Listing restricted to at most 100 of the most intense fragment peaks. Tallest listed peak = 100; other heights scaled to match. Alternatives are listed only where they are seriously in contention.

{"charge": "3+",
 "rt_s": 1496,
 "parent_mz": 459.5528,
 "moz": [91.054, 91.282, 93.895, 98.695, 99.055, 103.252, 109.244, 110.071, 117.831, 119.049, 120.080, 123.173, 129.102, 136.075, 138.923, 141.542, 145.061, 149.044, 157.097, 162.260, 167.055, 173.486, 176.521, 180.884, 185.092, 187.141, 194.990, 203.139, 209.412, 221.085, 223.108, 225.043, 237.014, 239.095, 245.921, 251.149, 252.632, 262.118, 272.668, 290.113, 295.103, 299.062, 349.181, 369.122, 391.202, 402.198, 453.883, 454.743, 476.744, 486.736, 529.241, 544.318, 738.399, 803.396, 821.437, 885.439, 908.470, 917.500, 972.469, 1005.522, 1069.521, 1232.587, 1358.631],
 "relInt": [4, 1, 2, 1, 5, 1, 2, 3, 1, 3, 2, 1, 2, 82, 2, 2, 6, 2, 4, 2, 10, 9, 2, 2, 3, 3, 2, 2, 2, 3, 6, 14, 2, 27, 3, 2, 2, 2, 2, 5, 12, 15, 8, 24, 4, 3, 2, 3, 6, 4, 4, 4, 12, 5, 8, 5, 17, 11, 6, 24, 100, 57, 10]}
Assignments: Imm-H = 110.071; Imm-Y = 136.075; b2 = 145.061; internal PS-CO = 157.097; internal PS = 185.092; y2 = 203.139; y5++ = 272.668; b3-H2O = 290.113; y9++ = 486.736; y5 = 544.318; y7 = 738.399; y8-CH4SO = 821.437; y8 = 885.439; y9-CH4SO = 908.470; y9 = 972.469; y10-CH4SO = 1005.522; y10 = 1069.521; y11 = 1232.587
Peptide matches:
1. GSYPSM[Oxidation]GHRANLA, 99%
PTMs: oxidation on M6
Elemental formula: C57H89N19O19S
Calculated monoisotopic mass: 1375.6303 Da
Share of listed intensity explained: 60%
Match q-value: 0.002
Protein: Proline-rich protein 12 (PRR12, Q9ULL5)
Organism: Homo sapiens
Precursor neutral mass: 1375.637 Da
Residues the ladder does not order: G1-S2, G7-H8, R9-N11, L12-A13

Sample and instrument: The biological material was derived from Homo sapiens. Conditions of this sample: run type: fraction series; strain: SK-N-MC expressing HLA-A*02:01; material: cells; health: Ewing sarcoma; treatment: untreated; extract: HLA class I peptides (bb7.2 immunoprecipitation); fraction: 4. The peptides were analyzed without enzymatic digestion. Tandem mass spectra were obtained on Orbitrap Fusion.